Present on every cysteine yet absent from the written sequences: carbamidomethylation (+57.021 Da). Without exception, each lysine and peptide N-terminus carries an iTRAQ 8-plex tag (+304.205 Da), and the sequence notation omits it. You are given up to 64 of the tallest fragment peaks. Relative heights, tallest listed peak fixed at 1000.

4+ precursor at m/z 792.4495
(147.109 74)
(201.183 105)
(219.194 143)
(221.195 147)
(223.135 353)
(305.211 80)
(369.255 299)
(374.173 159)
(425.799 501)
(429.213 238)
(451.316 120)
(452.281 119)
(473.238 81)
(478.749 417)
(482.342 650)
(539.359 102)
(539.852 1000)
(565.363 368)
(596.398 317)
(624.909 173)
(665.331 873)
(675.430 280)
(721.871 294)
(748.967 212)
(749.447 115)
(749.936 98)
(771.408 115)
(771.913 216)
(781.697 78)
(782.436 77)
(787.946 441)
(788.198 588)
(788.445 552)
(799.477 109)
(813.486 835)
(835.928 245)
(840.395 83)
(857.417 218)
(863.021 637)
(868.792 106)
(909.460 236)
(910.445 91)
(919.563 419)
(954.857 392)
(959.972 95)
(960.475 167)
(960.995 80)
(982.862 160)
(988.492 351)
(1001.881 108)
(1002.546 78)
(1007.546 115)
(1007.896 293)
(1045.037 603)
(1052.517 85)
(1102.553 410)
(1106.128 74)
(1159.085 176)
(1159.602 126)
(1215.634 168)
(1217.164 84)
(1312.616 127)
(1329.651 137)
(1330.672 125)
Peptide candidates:
1. KLIDLGTFEVIPFEVPAEDRNR - 99%
Modified residues: only the fixed ones; Elemental formula: C130[13C]14H232N36[15N]2O41; Precursor mass error: +1.3 ppm; Explained intensity: 77%; Bond coverage: 14 of 21; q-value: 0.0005; Residues whose order the peaks leave open: P12-E14, P16-D19, R20-R22
Peaks accounted for:
(147.109 74) "?"
(201.183 105) "?"
(219.194 143) "?"
(221.195 147) "?"
(223.135 353) "y3^2"
(305.211 80) "cleaved tag"
(369.255 299) "b1^2"
(374.173 159) "int PFE"
(425.799 501) "b2^2"
(429.213 238) "y7^2"
(451.316 120) "?"
(452.281 119) "?"
(473.238 81) "int PFEV"
(478.749 417) "y8^2"
(482.342 650) "b3^2"
(539.359 102) "?"
(539.852 1000) "b4^2"
(565.363 368) "?"
(596.398 317) "b5^2"
(624.909 173) "b6^2"
(665.331 873) "y11^2"
(675.430 280) "b7^2"
(721.871 294) "y12^2"
(748.967 212) "b8^2"
(749.447 115) "?"
(749.936 98) "?"
(771.408 115) "y13^2"
(771.913 216) "?"
(781.697 78) "?"
(782.436 77) "?"
(787.946 441) "precursor-H2O^4"
(788.198 588) "precursor-NH3^4"
(788.445 552) "precursor-NH3^4 isotope"
(799.477 109) "?"
(813.486 835) "b9^2"
(835.928 245) "y14^2"
(840.395 83) "y7-NH3"
(857.417 218) "y7"
(863.021 637) "b10^2"
(868.792 106) "?"
(909.460 236) "y15^2"
(910.445 91) "?"
(919.563 419) "b11^2"
(954.857 392) "?"
(959.972 95) "y16^2"
(960.475 167) "y16^2 isotope"
(960.995 80) "?"
(982.862 160) "?"
(988.492 351) "y17^2"
(1001.881 108) "?"
(1002.546 78) "?"
(1007.546 115) "?"
(1007.896 293) "?"
(1045.037 603) "y18^2"
(1052.517 85) "?"
(1102.553 410) "y19^2"
(1106.128 74) "b14^2"
(1159.085 176) "y20^2"
(1159.602 126) "?"
(1215.634 168) "y21^2"
(1217.164 84) "?"
(1312.616 127) "y11-NH3"
(1329.651 137) "y11"
(1330.672 125) "?"

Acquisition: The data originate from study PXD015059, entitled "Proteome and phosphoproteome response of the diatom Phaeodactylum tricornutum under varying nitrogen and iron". The sample under study is from Phaeodactylum tricornutum. The digestion used trypsin. The measurements were made on LTQ Orbitrap Velos.